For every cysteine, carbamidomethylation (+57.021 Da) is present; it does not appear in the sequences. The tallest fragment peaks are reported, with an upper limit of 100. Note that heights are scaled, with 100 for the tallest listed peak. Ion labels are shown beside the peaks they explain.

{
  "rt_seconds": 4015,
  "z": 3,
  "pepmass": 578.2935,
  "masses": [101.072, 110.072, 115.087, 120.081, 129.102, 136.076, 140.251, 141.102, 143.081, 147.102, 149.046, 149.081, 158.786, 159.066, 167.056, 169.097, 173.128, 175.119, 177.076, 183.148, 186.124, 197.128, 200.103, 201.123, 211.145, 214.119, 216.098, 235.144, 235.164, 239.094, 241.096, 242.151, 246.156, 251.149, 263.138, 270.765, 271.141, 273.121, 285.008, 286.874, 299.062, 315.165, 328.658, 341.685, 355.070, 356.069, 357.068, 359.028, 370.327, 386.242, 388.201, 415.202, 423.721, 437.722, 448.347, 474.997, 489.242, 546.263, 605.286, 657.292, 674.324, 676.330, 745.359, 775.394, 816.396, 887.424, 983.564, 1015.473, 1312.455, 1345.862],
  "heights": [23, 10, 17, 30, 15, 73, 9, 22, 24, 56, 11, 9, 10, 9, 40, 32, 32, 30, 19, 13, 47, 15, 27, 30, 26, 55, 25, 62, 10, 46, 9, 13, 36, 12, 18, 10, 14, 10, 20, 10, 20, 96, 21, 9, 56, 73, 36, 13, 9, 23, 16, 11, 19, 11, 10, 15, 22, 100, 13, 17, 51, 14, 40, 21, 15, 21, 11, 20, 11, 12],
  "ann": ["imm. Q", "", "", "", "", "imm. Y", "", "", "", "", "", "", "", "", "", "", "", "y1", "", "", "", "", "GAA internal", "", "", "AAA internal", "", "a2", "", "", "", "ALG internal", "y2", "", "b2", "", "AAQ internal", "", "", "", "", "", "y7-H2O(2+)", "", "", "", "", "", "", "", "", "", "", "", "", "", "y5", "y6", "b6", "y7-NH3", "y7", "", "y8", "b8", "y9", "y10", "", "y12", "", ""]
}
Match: VYEAAALGAAAAQGGGEAR (99%)
Modifications: none
Theoretical neutral mass: 1731.8540 Da
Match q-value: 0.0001
Stretches of unproven order: V1-Y2, E3-A6, G15-E17

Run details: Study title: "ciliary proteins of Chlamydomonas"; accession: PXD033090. Species: Chlamydomonas reinhardtii. Sample details: strain: 21gr (CC-1690, mt+); genotype: wild type; material: cilia. Digested with trypsin. Peptides were fragmented with HCD and the spectra were recorded on Q Exactive HF.